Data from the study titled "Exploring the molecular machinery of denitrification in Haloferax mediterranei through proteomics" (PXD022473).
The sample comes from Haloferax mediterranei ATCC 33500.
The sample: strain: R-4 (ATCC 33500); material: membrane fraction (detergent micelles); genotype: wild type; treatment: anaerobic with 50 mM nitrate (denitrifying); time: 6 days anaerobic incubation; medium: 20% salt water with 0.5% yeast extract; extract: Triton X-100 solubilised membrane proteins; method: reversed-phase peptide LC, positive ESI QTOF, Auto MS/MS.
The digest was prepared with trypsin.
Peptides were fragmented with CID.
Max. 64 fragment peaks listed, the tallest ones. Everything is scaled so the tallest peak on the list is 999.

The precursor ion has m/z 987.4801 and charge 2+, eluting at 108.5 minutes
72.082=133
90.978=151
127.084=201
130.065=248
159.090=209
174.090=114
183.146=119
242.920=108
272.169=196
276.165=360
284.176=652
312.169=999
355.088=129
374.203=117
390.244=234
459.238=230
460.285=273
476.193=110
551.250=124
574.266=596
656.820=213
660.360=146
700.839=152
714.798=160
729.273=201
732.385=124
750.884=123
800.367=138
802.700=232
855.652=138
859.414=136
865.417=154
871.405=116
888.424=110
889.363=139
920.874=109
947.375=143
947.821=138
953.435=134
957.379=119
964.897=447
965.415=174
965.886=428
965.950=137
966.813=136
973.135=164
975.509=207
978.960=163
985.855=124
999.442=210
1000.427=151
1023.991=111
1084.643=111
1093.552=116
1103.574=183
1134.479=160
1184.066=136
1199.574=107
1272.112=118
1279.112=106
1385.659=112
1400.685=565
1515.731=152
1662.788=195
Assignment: (+26)-VWFDPEAQSDIAEAITR
ID confidence: 90%
Modifications: an acetaldehyde adduct on the N-terminus
Theoretical neutral mass: 1972.9531 Da
Mass error: -3.8 ppm
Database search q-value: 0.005
Protein: Large ribosomal subunit protein eL19 (rpl19A, I3R7P1)
Position in protein: 22-38
Measured neutral mass: 1972.946 Da
Stretches of unproven order: V1-W2, P5-E6, S9-I11, A14-I15, T16-R17
Interpreted peaks: {"y2": 276.165, "y4": 460.285, "y6": 660.360, "y9": 975.509, "y10": 1103.574, "y13": 1400.685, "y14": 1515.731, "y15": 1662.788, "b2": 312.169, "b3": 459.238, "b4": 574.266, "b6": 800.367, "b7": 871.405, "b8": 999.442, "b12": 1385.659, "a2": 284.176, "precursor-NH3++": 978.960, "immonium V": 72.082, "immonium W": 159.090}